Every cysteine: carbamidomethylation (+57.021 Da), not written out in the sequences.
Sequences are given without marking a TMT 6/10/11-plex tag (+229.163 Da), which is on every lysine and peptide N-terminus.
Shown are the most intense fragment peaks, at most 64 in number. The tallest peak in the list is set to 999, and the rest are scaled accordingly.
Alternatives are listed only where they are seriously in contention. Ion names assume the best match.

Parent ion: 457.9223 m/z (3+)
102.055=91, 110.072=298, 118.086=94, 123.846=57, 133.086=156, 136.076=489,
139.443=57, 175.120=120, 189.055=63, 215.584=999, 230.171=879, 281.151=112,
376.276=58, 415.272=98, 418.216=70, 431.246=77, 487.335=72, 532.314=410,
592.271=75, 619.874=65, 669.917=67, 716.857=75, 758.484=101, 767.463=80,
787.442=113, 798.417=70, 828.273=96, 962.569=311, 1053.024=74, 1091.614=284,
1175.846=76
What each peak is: 118.086 y1; 281.151 y2; 431.246 b2; 962.569 b5; 1091.614 b6; 102.055 Imm-E; 136.076 Imm-Y; 230.171 tag ion
Peptide candidates: {"SNSSKEYV": 0.99}
Modified residues: only the fixed ones; Precursor mass error: +0.2 ppm; Share of listed intensity explained: 41%; Bonds covered: 4 of 7; Measured neutral mass: 1370.745 Da

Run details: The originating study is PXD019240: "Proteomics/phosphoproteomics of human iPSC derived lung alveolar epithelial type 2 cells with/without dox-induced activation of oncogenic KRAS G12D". The sample is from Homo sapiens. Conditions of this sample: strain: iPSC line with NKX2-1 GFP and SFTPC tdTomato reporters; material: iPSC-derived alveolar epithelial type 2 cells; genotype: doxycycline-inducible KRAS G12D in AAVS1; extract: whole proteome; tmt mix: doxycycline vs vehicle. The peptides result from digestion with trypsin. Note that the instrument was Q Exactive HF-X. Peaks come from MaxQuant's processed lists, in which most multiply charged fragments are given as 1+.